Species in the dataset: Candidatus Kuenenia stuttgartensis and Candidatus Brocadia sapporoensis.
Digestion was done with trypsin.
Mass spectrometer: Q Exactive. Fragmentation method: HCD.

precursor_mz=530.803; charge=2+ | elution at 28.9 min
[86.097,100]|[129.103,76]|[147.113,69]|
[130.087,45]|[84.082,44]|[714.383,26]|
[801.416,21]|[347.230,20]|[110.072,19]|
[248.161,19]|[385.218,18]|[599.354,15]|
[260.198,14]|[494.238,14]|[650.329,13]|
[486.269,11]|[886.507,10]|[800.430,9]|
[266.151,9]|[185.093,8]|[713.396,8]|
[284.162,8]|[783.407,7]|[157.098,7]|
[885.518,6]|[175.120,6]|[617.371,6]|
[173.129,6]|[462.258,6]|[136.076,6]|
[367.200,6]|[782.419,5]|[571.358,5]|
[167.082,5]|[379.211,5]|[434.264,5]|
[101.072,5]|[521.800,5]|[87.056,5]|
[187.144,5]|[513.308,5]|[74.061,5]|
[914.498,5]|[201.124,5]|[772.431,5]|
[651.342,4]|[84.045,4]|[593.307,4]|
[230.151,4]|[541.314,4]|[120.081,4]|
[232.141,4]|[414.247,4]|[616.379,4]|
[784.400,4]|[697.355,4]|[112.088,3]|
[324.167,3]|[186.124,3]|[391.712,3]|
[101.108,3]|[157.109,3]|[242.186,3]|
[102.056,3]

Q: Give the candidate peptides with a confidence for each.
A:
* RLDTLN(+0.98)SLK (99%)

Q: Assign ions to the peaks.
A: 74.061 T immonium | 84.082 K-NH3 immonium | 86.097 L/I immonium | 101.108 K immonium | 112.088 R-NH3 immonium | 129.103 y1-H2O | 130.087 y1-NH3 | 147.113 y1 | 173.129 int(SL-CO) | 201.124 int(SL) | 242.186 y2-H2O | 260.198 y2 | 347.230 y3 | 385.218 b3 | 462.258 y4 | 486.269 b4 | 521.800 parent-H2O++ | 571.358 a5 | 599.354 b5 | 697.355 b6-NH3 | 714.383 b6 | 783.407 b7-H2O | 801.416 b7 | 886.507 a8 | 914.498 b8

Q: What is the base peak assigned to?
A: Ion: L/I immonium. m/z: 86.097. Corresponds to the immonium ion of leucine or isoleucine.